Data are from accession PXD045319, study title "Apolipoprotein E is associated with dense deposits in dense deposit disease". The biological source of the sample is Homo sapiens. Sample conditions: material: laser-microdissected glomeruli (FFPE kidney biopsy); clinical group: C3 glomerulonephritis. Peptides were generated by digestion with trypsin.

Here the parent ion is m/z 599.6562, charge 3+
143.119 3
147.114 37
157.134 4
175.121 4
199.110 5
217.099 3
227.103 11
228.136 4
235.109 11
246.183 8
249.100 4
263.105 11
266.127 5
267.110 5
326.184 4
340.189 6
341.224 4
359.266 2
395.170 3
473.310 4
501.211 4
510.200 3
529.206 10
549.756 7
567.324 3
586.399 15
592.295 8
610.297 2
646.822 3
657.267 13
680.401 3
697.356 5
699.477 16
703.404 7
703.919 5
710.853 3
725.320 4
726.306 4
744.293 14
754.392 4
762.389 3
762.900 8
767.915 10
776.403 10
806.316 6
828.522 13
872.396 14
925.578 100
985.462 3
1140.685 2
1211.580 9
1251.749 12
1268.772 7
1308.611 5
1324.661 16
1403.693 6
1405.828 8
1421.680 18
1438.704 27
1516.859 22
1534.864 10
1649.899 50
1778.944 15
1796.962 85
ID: FDEHQSKPEILNLVK [99%]
Modifications: none; Molecular formula: C81H129N21O25; Theoretical neutral mass: 1795.9468 Da; Mass error: -0.0 ppm; Matched intensity: 84%; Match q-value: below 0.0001; Measured neutral mass: 1795.947 Da
Ion assignments: 925.578 y8 | 1796.962 precursor | 1649.899 y14 | 147.114 y1 | 1438.704 b12 | 1516.859 y13-H2O | 1421.680 b12-NH3 | 1324.661 b11 | 699.477 y6 | 586.399 y5 | 872.396 b7 | 744.293 b6 | 657.267 b5 | 828.522 y7 | 1251.749 y11-NH3 | 227.103 int PE | 235.109 a2 | 263.105 b2 | 529.206 b4 | 1534.864 y13 | 776.403 b13 2+ | 1211.580 b10 | 246.183 y2 | 1405.828 y12 | 703.404 y12 2+ | 1268.772 y11 | 549.756 b9 2+ | 340.189 int PEI | 267.110 int EH | 266.127 int HQ | 199.110 int PE-CO | 501.211 a4 | 473.310 y4 | 228.136 int LN | 249.100 int EH-H2O | 680.401 int PEILNL | 395.170 int EHQ | 710.853 b12-H2O 2+ | 510.200 int DEHQ | 1140.685 y10 | 359.266 y3